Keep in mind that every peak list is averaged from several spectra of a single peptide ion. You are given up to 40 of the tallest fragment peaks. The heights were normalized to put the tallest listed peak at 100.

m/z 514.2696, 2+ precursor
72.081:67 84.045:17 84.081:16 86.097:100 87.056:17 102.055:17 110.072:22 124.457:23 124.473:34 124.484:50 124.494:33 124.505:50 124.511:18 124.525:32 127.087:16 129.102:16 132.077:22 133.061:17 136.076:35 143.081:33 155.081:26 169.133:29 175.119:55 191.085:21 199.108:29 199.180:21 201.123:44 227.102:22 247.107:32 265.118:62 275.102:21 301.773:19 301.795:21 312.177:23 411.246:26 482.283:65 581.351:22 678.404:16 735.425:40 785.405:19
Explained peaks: 175.119 is y1, 312.177 is y2, 411.246 is y3, 482.283 is y4, 581.351 is y5, 678.404 is y6, 735.425 is y7, 275.102 is b2-H2O, 102.055 is a1, 265.118 is a2, 72.081 is imm. V, 84.045 is imm. E-H2O, 110.072 is imm. H, 136.076 is imm. Y
Possible sequences:
1. EYGPVAVHR (prob. 0.99)
Mods: none; Molecular formula: C46H70N14O13; Theoretical neutral mass: 1026.5247 Da; Matched intensity: 39%; Source protein: Glutamate 5-kinase (proB, P0A7B5); Organism: Escherichia coli; Order taken from the database: E1-Y2

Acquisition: Origin (species): Escherichia coli. Precursors were fragmented using HCD.